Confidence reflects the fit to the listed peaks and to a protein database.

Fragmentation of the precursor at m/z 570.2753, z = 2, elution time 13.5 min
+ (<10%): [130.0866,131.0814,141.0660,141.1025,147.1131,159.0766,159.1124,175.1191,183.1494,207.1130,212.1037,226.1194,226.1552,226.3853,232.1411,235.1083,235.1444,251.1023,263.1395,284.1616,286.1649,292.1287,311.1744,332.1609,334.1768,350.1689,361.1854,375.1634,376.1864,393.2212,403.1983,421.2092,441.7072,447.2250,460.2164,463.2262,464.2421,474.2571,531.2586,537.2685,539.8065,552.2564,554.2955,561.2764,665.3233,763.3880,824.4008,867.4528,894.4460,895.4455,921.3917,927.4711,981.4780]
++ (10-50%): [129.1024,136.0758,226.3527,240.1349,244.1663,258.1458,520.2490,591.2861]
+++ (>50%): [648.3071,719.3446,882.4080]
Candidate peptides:
1. ASVYAGAGGSGSR, secure, 99%
Formula: C46H74N16O18
Calculated monoisotopic mass: 1138.5367 Da
Backbone bonds with an ion: 8 of 12
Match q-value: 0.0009
Protein match: Keratin, type I cytoskeletal 18 (KRT18, P05783)
Residues: 33-45
Protein's organism: Homo sapiens
Measured neutral mass: 1138.536 Da
Order not fixed by the main ion series: A1-S2, G9-S12
Interpreted peaks:
m/z 131.08: a2
m/z 136.08: imm Y
m/z 141.07: b2-H2O
m/z 159.08: b2
m/z 175.12: y1
m/z 207.11: internal YA-CO
m/z 235.11: internal YA
m/z 235.14: internal VY-CO
m/z 240.13: b3-H2O
m/z 258.15: b3
m/z 263.14: internal VY
m/z 292.13: internal YAG
m/z 332.16: internal SVY-H2O
m/z 334.18: internal VYA
m/z 350.17: internal SVY
m/z 403.20: b4-H2O
m/z 421.21: b4
m/z 441.71: y10^2
m/z 463.23: y5
m/z 520.25: y6
m/z 531.26: b6-H2O
m/z 561.28: p-H2O^2
m/z 591.29: y7
m/z 648.31: y8
m/z 719.34: y9
m/z 882.41: y10
m/z 981.48: y11

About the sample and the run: Source organism: Homo sapiens. Experimental condition: strain: MCF7; material: cells; extract: pan-14-3-3 immunoprecipitation. Digest: trypsin. Mass spectrometer: Orbitrap Exploris 480. Fragmentation method: HCD.